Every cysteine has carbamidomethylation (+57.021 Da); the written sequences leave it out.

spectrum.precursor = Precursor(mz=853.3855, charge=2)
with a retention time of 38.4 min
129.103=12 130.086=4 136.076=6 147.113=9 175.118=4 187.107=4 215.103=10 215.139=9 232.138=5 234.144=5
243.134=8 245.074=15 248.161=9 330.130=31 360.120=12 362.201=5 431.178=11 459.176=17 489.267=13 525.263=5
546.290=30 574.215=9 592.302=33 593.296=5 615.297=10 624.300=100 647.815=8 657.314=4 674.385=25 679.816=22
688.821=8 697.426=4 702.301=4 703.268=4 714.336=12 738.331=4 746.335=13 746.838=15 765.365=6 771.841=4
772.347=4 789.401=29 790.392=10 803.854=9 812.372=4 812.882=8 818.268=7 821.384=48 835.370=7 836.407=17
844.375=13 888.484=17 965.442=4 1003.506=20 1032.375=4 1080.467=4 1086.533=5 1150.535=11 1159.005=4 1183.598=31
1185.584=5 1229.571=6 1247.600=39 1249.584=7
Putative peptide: VDDEPM(+15.99)DVDKGPGSTK 99%
Modified residues: oxidation on M6
Molecular formula: C69H112N18O30S
Precursor error: +3.0 ppm
Explained intensity: 77%
Backbone bonds with an ion: 13 of 15
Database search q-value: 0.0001
Protein match: Protein Red (IK, Q13123)
Position in protein: 389-404
Organism: Homo sapiens
Precursor neutral mass: 1704.756 Da
Order taken from the database: P12-S14
Fragment ions:
ion	m/z
y1-H2O	129.103
y1-NH3	130.086
y1	147.113
a2	187.107
b2	215.103
y2	248.161
b3	330.130
int PM(+15.99)D	360.120
a4	431.178
b4	459.176
y5	489.267
y6	546.290
int PM(+15.99)DVD	574.215
y12-CH4SO²⁺	592.302
y12-H2O²⁺	615.297
y12²⁺	624.300
y7	674.385
y13-H2O²⁺	679.816
y13²⁺	688.821
b6	703.268
y14-CH4SO²⁺	714.336
y14²⁺	746.335
y14²⁺ iso1	746.838
y8	789.401
y15²⁺	803.854
parent-CH4SO²⁺	821.384
parent-H2O²⁺	844.375
y9	888.484
y10	1003.506
b9	1032.375
y11	1150.535
y12-CH4SO	1183.598
y12-H2O	1229.571
y12	1247.600

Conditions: organism=Homo sapiens. Whole cell lysates pulled down with anti-Flag affinity gel; eluates run on SDS-PAGE, Coomassie-stained, all bands excised and in-gel digested; LC-MS/MS on Q Exactive HF; proteins searched against human UniProt at 1% FDR. Conditions of this sample: material: cells; extract: anti-Flag immunoprecipitation. Cleaved with trypsin. Instrument and fragmentation method: Q Exactive HF, HCD.